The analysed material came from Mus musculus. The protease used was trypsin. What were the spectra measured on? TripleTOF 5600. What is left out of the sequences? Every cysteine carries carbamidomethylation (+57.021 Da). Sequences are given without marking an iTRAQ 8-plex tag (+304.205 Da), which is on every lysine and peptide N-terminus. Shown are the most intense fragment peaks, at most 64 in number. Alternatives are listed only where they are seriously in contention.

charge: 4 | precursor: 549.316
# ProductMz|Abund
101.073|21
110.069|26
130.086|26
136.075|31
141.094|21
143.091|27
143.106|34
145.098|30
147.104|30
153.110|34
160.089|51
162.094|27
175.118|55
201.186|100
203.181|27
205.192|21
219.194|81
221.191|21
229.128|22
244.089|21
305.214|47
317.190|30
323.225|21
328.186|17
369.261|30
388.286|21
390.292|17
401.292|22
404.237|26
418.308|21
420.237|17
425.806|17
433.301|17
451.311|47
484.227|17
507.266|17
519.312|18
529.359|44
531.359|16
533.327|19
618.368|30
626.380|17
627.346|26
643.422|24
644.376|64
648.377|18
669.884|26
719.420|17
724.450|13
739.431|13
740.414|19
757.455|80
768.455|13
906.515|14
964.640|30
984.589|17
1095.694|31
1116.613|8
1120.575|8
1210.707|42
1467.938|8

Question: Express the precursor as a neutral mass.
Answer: Evaluating 4 × (m/z − 1.00728) gives 2193.235 Da.

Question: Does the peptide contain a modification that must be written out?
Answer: No, nothing to report.

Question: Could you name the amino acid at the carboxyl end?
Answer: Arginine [R].

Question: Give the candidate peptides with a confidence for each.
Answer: KLNMDQVLDQILR (fairly confident)

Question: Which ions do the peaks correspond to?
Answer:
mz,ion
757.455,y6
644.376,y5
175.118,y1
305.214,intact tag
1210.707,b5
1095.694,b4
369.261,b1 2+
964.640,b3
627.346,y5-NH3
669.884,b6 2+
401.292,y3
328.186,int(VLD)
984.589,y8
425.806,b2 2+
719.420,b7 2+

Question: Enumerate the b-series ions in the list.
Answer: b1, b2, b3, b4, b5, b6 and b7.

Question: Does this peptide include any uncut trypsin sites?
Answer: Missed cleavage count: 1; located after K1.

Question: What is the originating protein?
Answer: F-box only protein 38 (Fbxo38, Q8BMI0), residues 986 to 998.

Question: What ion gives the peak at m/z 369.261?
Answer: The annotation at m/z 369.261 is b1 2+, which stands for the first residue (K), charge 2+.